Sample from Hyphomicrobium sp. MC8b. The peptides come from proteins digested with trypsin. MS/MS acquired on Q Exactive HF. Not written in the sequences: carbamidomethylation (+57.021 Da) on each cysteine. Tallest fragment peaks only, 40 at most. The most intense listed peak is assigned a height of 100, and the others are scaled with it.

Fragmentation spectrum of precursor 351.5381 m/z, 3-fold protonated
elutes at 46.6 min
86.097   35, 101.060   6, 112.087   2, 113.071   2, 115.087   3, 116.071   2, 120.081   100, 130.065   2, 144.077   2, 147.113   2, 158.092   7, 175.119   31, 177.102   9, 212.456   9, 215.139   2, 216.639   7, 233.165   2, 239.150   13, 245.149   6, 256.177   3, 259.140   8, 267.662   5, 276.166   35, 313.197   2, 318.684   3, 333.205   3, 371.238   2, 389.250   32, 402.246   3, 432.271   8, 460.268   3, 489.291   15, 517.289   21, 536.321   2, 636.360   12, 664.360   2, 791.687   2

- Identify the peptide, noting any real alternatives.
  VRGFGFLTR (99%)

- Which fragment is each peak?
  y1 175.119 | y2 276.166 | y3 389.250 | y4 536.321 | b2 256.177 | b3 313.197 | b4 460.268 | b5 517.289 | b6 664.360 | y1-17 158.092 | y2-17 259.140 | y3-18 371.238 | b2-17 239.150 | b2-17^2+ 120.081 | a4 432.271 | a5 489.291 | a6 636.360 | int LT 215.139 | imm(L/I) 86.097 | imm(R-17) 112.087

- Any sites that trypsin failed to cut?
  1 (after R2).

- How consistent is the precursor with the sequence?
  Error in ppm: -0.2 (calculated m/z 351.5382).

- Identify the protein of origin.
  Cold-shock DNA-binding protein family (SAMN04488557_3855, A0A1I7NVV9, Hyphomicrobium facile), residues 134 to 142 (shared; other genes: 1).